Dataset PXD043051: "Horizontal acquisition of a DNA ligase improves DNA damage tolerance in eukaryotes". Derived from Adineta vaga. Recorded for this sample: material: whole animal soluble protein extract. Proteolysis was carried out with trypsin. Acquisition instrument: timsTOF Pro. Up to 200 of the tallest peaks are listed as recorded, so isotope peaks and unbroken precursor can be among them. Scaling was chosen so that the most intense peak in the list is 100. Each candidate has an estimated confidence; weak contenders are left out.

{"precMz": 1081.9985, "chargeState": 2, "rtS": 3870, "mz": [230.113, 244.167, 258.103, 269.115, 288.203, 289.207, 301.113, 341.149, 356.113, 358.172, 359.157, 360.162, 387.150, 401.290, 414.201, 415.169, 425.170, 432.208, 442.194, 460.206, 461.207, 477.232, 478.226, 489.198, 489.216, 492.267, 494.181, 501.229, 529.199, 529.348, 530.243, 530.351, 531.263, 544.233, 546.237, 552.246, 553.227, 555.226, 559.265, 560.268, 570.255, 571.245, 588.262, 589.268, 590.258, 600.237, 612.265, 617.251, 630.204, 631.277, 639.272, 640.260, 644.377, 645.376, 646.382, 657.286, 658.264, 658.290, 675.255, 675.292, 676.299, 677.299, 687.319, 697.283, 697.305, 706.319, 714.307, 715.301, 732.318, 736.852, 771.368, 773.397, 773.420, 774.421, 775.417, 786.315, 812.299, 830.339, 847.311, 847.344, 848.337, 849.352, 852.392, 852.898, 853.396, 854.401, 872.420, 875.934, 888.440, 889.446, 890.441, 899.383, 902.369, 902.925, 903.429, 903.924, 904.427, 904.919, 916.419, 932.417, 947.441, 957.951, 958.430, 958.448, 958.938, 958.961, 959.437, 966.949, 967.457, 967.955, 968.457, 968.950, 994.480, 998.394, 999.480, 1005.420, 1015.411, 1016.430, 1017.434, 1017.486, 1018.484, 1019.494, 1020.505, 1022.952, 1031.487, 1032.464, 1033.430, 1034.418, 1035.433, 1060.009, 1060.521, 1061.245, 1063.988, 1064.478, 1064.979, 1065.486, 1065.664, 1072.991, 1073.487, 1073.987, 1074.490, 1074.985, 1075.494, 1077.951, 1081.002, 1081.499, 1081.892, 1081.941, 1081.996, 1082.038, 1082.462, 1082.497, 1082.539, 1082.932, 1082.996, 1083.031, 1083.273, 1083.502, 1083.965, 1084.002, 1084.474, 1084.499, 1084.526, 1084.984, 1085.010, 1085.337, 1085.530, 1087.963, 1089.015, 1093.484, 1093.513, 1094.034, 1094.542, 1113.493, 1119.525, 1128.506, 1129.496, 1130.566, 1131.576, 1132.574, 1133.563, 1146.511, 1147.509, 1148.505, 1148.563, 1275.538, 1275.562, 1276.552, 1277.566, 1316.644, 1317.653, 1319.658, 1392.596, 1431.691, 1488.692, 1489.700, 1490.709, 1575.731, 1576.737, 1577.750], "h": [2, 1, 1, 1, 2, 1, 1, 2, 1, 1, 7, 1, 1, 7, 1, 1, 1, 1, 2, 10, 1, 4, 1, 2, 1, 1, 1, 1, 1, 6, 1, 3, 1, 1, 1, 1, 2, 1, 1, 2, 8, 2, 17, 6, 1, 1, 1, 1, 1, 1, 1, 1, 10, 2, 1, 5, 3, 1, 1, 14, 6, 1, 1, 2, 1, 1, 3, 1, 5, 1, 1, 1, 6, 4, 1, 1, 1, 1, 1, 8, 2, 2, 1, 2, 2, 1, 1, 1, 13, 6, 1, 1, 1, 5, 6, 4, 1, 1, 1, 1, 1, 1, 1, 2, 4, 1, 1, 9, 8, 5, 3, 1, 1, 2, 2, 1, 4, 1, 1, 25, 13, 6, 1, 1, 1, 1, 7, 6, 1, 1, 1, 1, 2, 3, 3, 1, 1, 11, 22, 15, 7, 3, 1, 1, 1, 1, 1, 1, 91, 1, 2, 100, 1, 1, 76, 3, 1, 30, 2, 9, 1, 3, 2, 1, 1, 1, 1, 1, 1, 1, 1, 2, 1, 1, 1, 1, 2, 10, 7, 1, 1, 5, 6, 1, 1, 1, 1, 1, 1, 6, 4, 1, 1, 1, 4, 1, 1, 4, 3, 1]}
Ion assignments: y2 288.20 | y3 401.29 | y4 529.35 | y5 644.38 | y6 773.42 | y7 888.44 | y8 1017.49 | y9 1130.57 | y10 1316.64 | y11 1431.69 | y12 1488.69 | y13 1575.73 | y14^2+ 852.39 | y15^2+ 902.93 | y16^2+ 966.95 | y17^2+ 1031.49 | b3 359.16 | b4 460.21 | b5 588.26 | b6 675.29 | b7 732.32 | b8 847.34 | b9 1033.43 | b10 1146.51 | b11 1275.54 | y8-H2O 999.48 | y16-H2O^2+ 957.95 | y16-NH3^2+ 958.43 | y17-NH3^2+ 1022.95 | b3-H2O 341.15 | b4-H2O 442.19 | b5-H2O 570.26 | b5-NH3 571.25 | b6-H2O 657.29 | b6-NH3 658.26 | b7-H2O 714.31 | b7-NH3 715.30 | b9-H2O 1015.41 | b10-H2O 1128.51 | b10-NH3 1129.50 | a4 432.21 | a5 560.27 | prec-H2O^2+ 1072.99 | prec-NH3^2+ 1073.49 | prec^2+ 1082.00 | int(QT) 230.11 | int(QTQ) 358.17 | y2 isotope 289.21 | b3 isotope 360.16 | b4 isotope 461.21 | y4 isotope 530.35 | b5 isotope 589.27 | y5 isotope 645.38 | y5 2nd isotope 646.38 | b6-H2O isotope 658.29 | b6 isotope 676.30 | b6 2nd isotope 677.30 | y6 isotope 774.42 | y14^2+ isotope 852.90 | y14^2+ 2nd isotope 853.40 | y7 isotope 889.45 | y7 2nd isotope 890.44 | y15^2+ isotope 903.43 | y15^2+ 2nd isotope 903.92 | y15^2+ 3rd isotope 904.43 | y16-H2O^2+ isotope 958.45 | y16^2+ isotope 967.46 | y16^2+ 2nd isotope 967.96 | y16^2+ 3rd isotope 968.46 | y8 isotope 1018.48 | y8 2nd isotope 1019.49 | y8 3rd isotope 1020.51 | prec-NH3^2+ isotope 1073.99 | prec-NH3^2+ 2nd isotope 1074.49 | prec-NH3^2+ 3rd isotope 1074.99 | prec^2+ isotope 1082.50 | prec^2+ 2nd isotope 1083.00 | prec^2+ 3rd isotope 1083.50 | y9 isotope 1131.58 | y9 2nd isotope 1132.57 | b10 isotope 1147.51 | b10 2nd isotope 1148.51 | b11 isotope 1276.55 | b11 2nd isotope 1277.57 | y10 isotope 1317.65 | y12 isotope 1489.70 | y12 2nd isotope 1490.71 | y13 isotope 1576.74 | y13 2nd isotope 1577.75
Assignment: TEQTQSGDWIEDEDQIIR
Confidence: 0.99
Formula: C90H139N25O37 | Calculated mass: 2161.9764 Da | Error: +2.8 ppm | Explained intensity: 83% | Cleavages seen: 16 of 17 | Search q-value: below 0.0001 | Stretches of unproven order: I17-R18